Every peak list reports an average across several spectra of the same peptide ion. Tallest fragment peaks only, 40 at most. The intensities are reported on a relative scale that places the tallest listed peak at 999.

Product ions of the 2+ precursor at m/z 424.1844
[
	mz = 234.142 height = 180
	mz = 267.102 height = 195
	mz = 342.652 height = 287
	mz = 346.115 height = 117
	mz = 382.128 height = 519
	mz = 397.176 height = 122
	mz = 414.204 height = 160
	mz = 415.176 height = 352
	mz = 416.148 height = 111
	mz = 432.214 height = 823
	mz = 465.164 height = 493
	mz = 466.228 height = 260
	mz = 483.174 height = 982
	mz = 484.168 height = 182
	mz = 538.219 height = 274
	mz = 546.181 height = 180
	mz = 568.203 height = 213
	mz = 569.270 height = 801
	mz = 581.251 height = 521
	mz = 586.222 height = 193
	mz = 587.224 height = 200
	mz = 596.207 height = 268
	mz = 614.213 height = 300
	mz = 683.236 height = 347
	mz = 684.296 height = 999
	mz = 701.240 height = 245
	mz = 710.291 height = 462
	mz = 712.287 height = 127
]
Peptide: HEDTMSK
Confidence: confident, 99%
Not ruled out: none close
Theoretical neutral mass: 846.3542 Da
Matched intensity: 55%
Fragment ions: 234.142 is y2 +SK, 466.228 is y4 +TM, 581.251 is y5 +D, 710.291 is y6 +E, 267.102 is b2 +HE, 382.128 is b3 +D, 483.174 is b4 +T, 614.213 is b5 +M, 701.240 is b6 +S, 465.164 is b4-H2O, 596.207 is b5-H2O, 683.236 is b6-H2O, 586.222 is a5, 415.176 is precursor-H2O++, 346.115 is internal-EDT

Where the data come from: Species of origin: Zea mays. Fragmentation type: CID.